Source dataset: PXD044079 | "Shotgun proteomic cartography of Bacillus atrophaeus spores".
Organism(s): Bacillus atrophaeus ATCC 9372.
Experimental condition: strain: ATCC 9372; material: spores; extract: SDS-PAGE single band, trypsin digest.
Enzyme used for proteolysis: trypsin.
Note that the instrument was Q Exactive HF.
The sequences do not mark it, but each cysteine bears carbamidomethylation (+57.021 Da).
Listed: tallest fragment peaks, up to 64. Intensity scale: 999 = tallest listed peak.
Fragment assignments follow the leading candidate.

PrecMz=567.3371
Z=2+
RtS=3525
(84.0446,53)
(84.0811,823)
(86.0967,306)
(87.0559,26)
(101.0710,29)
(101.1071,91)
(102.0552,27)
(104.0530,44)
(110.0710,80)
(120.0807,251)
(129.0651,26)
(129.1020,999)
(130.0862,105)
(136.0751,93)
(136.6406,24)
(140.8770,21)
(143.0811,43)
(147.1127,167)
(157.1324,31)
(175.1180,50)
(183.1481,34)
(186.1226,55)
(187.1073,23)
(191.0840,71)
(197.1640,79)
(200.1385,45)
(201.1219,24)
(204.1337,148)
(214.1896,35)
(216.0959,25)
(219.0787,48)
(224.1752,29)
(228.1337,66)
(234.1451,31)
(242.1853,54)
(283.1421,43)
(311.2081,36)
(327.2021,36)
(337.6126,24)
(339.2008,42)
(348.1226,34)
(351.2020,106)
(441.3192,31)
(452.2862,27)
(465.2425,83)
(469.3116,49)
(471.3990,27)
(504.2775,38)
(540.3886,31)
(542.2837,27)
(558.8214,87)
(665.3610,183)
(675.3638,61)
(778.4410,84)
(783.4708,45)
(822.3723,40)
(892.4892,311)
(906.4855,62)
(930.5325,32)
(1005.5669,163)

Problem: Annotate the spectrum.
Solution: K-NH3 immonium 84.08, L/I immonium 86.10, N immonium 87.06, a1 101.11, F immonium 120.08, y1-H2O 129.10, y1-NH3 130.09, y1 147.11, y2-H2O 186.12, y2-NH3 187.11, int LN-CO 200.14, int VT 201.12, y2 204.13, a2 214.19, int TN 216.10, b2-H2O 224.18, int LN 228.13, b2 242.19, int NLV 327.20, b3-NH3 339.20, y3 351.20, a4 441.32, b4-NH3 452.29, y4 465.24, b4 469.31, precursor-NH3++ 558.82, y6 665.36, y7 778.44, b7 783.47, y8 892.49, b8 930.53, y9 1005.57

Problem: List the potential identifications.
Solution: {"KLNLVTNFGK": 0.99}

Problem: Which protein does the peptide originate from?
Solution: CDP-diacylglycerol--glycerol-3-phosphate 3-phosphatidyltransferase (BATR1942_06260, A0ABM5LWU7), residues 66 to 75.

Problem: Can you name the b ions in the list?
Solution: b2, b4, b7 and b8.

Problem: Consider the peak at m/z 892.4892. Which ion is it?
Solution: mz=892.4892; ion=y8; description=the last 8 residues (NLVTNFGK), charge 1+

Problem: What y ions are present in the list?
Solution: y1, y2, y3, y4, y6, y7, y8 and y9.